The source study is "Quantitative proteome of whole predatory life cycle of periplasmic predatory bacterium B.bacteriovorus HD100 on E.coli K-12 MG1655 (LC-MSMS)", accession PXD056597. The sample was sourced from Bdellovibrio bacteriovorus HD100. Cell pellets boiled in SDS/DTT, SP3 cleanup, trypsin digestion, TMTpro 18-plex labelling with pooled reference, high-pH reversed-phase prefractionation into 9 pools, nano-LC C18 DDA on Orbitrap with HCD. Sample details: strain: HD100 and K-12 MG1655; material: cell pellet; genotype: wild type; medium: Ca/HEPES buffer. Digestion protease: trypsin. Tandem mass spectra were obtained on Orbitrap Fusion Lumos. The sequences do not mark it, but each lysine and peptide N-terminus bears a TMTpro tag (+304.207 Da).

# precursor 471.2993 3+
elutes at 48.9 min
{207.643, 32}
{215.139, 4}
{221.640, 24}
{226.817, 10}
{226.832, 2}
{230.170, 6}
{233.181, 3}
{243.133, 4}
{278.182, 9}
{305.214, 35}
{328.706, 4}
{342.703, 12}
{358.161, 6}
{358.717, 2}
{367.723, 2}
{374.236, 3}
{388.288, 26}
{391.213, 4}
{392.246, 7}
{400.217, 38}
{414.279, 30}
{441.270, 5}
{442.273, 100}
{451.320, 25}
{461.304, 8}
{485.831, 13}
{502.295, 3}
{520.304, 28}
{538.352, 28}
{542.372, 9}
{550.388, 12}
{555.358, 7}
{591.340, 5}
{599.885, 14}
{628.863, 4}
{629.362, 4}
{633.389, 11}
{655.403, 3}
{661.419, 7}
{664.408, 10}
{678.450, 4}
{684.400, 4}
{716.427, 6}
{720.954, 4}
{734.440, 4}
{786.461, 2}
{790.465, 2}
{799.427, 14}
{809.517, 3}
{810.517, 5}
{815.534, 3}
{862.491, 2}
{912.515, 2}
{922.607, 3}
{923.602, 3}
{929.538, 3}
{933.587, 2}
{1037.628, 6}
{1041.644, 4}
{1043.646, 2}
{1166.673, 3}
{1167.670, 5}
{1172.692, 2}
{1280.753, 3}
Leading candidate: SQLTQVK - 85%
Modifications: only the fixed ones | Elemental formula: C50[13C]14H112N12[15N]4O18 | Calculated mass: 1410.8692 Da | Precursor error: +4.9 ppm | Share of listed intensity explained: 22% | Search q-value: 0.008 | Protein match: DUF2066 domain-containing protein (Bd2077, Q6MLD5) | Species: Bdellovibrio bacteriovorus | Precursor neutral mass: 1410.876 Da
Ions assigned:
{207.643, 32} [?]
{215.139, 4} [?]
{221.640, 24} [?]
{226.817, 10} [?]
{226.832, 2} [?]
{230.170, 6} [?]
{233.181, 3} [?]
{243.133, 4} [?]
{278.182, 9} [?]
{305.214, 35} [tag ion]
{328.706, 4} [?]
{342.703, 12} [?]
{358.161, 6} [?]
{358.717, 2} [?]
{367.723, 2} [?]
{374.236, 3} [?]
{388.288, 26} [?]
{391.213, 4} [?]
{392.246, 7} [b1]
{400.217, 38} [?]
{414.279, 30} [?]
{441.270, 5} [?]
{442.273, 100} [?]
{451.320, 25} [y1]
{461.304, 8} [?]
{485.831, 13} [?]
{502.295, 3} [b2-18]
{520.304, 28} [b2]
{538.352, 28} [?]
{542.372, 9} [?]
{550.388, 12} [y2]
{555.358, 7} [?]
{591.340, 5} [?]
{599.885, 14} [?]
{628.863, 4} [?]
{629.362, 4} [?]
{633.389, 11} [b3]
{655.403, 3} [?]
{661.419, 7} [y3-17]
{664.408, 10} [?]
{678.450, 4} [y3]
{684.400, 4} [?]
{716.427, 6} [b4-18]
{720.954, 4} [?]
{734.440, 4} [b4]
{786.461, 2} [?]
{790.465, 2} [?]
{799.427, 14} [?]
{809.517, 3} [?]
{810.517, 5} [?]
{815.534, 3} [?]
{862.491, 2} [b5]
{912.515, 2} [?]
{922.607, 3} [?]
{923.602, 3} [?]
{929.538, 3} [?]
{933.587, 2} [?]
{1037.628, 6} [?]
{1041.644, 4} [?]
{1043.646, 2} [?]
{1166.673, 3} [?]
{1167.670, 5} [?]
{1172.692, 2} [?]
{1280.753, 3} [?]